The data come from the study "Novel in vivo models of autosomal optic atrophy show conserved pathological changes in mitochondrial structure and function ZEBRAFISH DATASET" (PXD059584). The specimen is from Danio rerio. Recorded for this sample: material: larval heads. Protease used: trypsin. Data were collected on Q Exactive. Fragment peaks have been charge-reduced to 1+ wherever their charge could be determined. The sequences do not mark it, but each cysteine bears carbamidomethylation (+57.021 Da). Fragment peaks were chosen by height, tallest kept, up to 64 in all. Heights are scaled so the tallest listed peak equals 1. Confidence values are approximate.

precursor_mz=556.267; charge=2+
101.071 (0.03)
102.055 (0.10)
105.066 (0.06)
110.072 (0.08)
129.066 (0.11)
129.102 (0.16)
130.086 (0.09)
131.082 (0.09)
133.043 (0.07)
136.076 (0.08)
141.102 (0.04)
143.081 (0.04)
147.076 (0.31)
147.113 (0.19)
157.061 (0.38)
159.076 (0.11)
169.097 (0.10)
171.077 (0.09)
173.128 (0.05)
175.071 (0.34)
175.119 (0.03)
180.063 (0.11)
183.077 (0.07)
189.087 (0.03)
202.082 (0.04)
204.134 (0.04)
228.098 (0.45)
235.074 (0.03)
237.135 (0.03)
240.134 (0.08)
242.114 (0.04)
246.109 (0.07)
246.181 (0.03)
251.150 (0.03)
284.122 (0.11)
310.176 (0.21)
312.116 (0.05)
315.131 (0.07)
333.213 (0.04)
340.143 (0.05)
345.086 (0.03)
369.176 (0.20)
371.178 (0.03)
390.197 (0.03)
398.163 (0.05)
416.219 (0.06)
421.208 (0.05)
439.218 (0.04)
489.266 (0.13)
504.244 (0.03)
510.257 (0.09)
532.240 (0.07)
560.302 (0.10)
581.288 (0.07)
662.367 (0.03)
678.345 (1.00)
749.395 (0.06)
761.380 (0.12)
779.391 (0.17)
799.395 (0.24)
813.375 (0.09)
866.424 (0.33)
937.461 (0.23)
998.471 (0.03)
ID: SSASTPAAEYK 99%
Modifications: none
Matched intensity: 73%
Bond coverage: 9 of 10
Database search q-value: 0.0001
Fragment ions:
102.06 → immonium E
129.10 → y1-H2O
130.09 → y1-NH3
131.08 → int. SA-CO
136.08 → immonium Y
141.10 → int. PA-CO
143.08 → int. AA
147.08 → a2
147.11 → y1
157.06 → b2-H2O
159.08 → int. SA
169.10 → int. PA
171.08 → int. ST-H2O
175.07 → b2
189.09 → int. ST
228.10 → b3-H2O
240.13 → int. PAA
246.11 → b3
310.18 → y2
315.13 → b4-H2O
369.18 → int. PAAE
390.20 → y7 2+
421.21 → y3-H2O
439.22 → y3
510.26 → y4
532.24 → int. PAAEY
581.29 → y5
678.35 → y6
761.38 → y7-H2O
779.39 → y7
866.42 → y8
937.46 → y9